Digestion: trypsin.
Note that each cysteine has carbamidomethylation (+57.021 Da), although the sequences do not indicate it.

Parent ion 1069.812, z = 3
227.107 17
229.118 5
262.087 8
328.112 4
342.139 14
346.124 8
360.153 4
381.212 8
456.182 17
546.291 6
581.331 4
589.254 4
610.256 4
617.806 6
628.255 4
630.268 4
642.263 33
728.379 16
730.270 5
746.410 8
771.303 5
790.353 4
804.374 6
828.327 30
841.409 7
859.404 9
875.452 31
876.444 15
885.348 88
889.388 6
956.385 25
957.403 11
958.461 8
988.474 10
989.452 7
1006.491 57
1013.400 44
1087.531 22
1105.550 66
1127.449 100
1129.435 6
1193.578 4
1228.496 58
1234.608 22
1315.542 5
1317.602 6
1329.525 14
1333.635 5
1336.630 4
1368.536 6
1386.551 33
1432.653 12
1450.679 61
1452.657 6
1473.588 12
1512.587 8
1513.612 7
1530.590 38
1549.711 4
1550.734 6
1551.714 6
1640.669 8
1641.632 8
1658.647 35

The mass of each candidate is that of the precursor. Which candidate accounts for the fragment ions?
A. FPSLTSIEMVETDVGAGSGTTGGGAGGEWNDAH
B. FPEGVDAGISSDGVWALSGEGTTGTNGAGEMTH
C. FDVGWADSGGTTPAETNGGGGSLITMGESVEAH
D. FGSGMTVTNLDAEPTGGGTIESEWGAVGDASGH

(A)

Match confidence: 0.99
Peak labels: y12 (1127.449) | y8 (885.348) | b10 (1105.550) | b13 (1450.679) | y13 (1228.496) | b9 (1006.491) | y10 (1013.400) | y17 (1530.590) | y19 (1658.647) | y5 (642.263) | y15 (1386.551) | b8 (875.452) | y7 (828.327) | y9 (956.385) | b10-H2O (1087.531) | b11 (1234.608) | y4 (456.182) | y3 (342.139) | y14 (1329.525) | y16 (1473.588) | b13-H2O (1432.653) | b9-H2O (988.474) | y19-NH3 (1641.632) | ETD internal (346.124) | y17-H2O (1512.587) | b7 (746.410) | y19-H2O (1640.669) | y17-NH3 (1513.612) | b5 (546.291) | y15-H2O (1368.536) | y6 (771.303) | VE internal (229.118) | ETD-H2O internal (328.112)